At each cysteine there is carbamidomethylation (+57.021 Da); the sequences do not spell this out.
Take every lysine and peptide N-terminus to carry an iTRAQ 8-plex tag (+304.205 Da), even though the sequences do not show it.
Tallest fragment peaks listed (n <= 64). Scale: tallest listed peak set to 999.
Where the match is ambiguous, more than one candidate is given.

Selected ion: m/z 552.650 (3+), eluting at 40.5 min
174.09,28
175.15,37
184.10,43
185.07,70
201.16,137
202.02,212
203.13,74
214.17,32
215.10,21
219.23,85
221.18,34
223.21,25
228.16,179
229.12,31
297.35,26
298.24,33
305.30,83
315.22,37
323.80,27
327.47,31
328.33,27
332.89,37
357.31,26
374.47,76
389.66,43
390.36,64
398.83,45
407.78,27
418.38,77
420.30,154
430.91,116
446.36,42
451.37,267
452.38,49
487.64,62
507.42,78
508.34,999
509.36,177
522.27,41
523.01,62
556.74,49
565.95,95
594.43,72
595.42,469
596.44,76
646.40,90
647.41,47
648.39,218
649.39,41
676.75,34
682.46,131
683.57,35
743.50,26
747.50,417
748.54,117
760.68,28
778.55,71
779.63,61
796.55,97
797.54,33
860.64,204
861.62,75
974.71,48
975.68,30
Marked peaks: y1 +K 451.37, y2 +G 508.34, y3 +S 595.42, y4 +S 682.46, y5 +N 796.55, y5++ 398.83, b1 +D 420.30, b3 +ID 648.39, b4 +V 747.50, b5 +L 860.64, b5++ 430.91, b6 +N 974.71, b8-H2O++ 565.95, y1 13C 452.38, y2 13C 509.36, y3 13C 596.44, b3 13C 649.39, y4 13C 683.57, b4 13C 748.54, y5 13C 797.54, b5 13C 861.62, b6 13C 975.68
Peptide: DIDVLNSSGK (confident)
Modified residues: only the fixed ones
Monoisotopic mass: 1654.9351 Da
Explained intensity: 62%
Cleavages seen: 8 of 9
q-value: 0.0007

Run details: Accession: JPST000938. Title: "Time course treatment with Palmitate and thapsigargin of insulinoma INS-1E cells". Sample from Rattus rattus. Experimental condition: material: INS-1E insulinoma cells; strain: INS-1E. Digestion: trypsin. Precursors were fragmented using CID; instrument: LTQ Orbitrap Velos. MS2 resolution: low (0.5 m/z tolerance).